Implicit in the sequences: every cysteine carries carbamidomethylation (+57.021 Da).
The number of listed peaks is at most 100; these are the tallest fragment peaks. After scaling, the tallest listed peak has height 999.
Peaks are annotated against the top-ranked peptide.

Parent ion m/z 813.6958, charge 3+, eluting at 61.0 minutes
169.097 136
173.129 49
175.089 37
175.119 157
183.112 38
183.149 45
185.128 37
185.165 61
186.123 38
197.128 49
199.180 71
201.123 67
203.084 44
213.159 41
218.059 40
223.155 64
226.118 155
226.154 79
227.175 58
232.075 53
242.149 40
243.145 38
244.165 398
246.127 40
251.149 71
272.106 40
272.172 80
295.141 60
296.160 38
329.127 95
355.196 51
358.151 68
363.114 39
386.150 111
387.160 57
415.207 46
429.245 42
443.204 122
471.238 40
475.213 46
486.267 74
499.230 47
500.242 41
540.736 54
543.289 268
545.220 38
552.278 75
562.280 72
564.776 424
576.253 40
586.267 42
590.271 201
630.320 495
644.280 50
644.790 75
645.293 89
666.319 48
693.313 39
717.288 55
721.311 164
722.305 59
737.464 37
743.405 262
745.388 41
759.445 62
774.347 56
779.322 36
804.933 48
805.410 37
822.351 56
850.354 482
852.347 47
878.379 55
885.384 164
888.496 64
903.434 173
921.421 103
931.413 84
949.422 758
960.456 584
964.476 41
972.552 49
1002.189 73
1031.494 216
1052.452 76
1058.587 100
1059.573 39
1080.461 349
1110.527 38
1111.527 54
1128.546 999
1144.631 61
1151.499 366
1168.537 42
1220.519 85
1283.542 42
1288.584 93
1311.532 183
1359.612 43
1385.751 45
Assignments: 1128.546: y12+, 949.422: b8+, 960.456: y10+, 630.320: y7+, 850.354: b7+, 564.776: y12++, 244.165: y2+, 1151.499: b10+, 1080.461: b9+, 543.289: y6+, 743.405: y8+, 1031.494: y11+, 590.271: b5+, 1311.532: b11+, 903.434: y9+, 721.311: b6+, 226.118: internal QP, 169.097: internal PA, 443.204: b4+, 386.150: internal CPAG, 921.421: a8+, 329.127: internal ACP, 1288.584: y13+, 645.293: y13++ iso1, 931.413: b8-H2O+, 226.154: y2-H2O+, 644.790: y13++, 486.267: y5+, 562.280: a5+, 201.123: internal LS, 540.736: b9++, 1111.527: y12-NH3+, 232.075: internal AC, 355.196: y3-NH3+, 173.129: internal LS-CO, 499.230: internal PAGCL, 475.213: b8++, 415.207: a4+, 203.084: internal MA, 1359.612: y14+, 586.267: internal PAGCLS, 429.245: y4+, 1283.542: a11+, 576.253: b10++, 218.059: internal GC, 363.114: internal MAC, 693.313: a6+, 183.112: internal LS-H2O, 545.220: internal HFME, 1110.527: y12-H2O+, 175.089: internal MA-CO
Proposed peptides:
* ASFHFMEVMACPAGCLSGGGQPK | 99%
Error: +0.7 ppm | Share of listed intensity explained: 75% | Bonds covered: 17 of 22 | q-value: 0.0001 | Protein: Ferredoxin hydrogenase (Moth_1883, Q2RHA6) | Protein positions: 369-391 | Precursor neutral mass: 2438.066 Da

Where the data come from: Material from Moorella thermoacetica ATCC 39073 was analysed. The sample: strain: ATCC 39073; material: spores; treatment: sporulation at 55 °C; medium: meat liver agar; extract: total spore protein extract. The peptides result from digestion with trypsin. Spectra from Exactive Plus, fragmentation method HCD.